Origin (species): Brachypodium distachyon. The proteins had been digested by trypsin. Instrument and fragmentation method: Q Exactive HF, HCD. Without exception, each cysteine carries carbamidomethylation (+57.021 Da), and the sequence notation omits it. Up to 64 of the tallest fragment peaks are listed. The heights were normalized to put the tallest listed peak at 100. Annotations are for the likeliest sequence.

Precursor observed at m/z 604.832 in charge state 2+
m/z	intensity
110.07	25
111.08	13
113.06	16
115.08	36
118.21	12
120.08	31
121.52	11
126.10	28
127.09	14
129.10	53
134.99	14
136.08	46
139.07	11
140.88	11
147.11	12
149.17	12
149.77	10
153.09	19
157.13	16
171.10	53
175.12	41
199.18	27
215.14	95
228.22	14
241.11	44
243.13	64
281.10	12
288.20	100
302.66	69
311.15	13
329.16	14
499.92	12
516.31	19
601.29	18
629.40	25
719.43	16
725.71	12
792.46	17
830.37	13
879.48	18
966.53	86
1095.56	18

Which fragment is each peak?
y2 288.20, a2 215.14, y8 966.53, b2 243.13, imm(Y) 136.08, y1 175.12, y5 629.40, y4 516.31, y9 1095.56, y7 879.48, y6 792.46

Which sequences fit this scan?
1) IESSYLIDLR	0.99

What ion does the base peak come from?
m/z 288.20 is assigned as y2, that is, the last 2 residues (LR), charge 1+.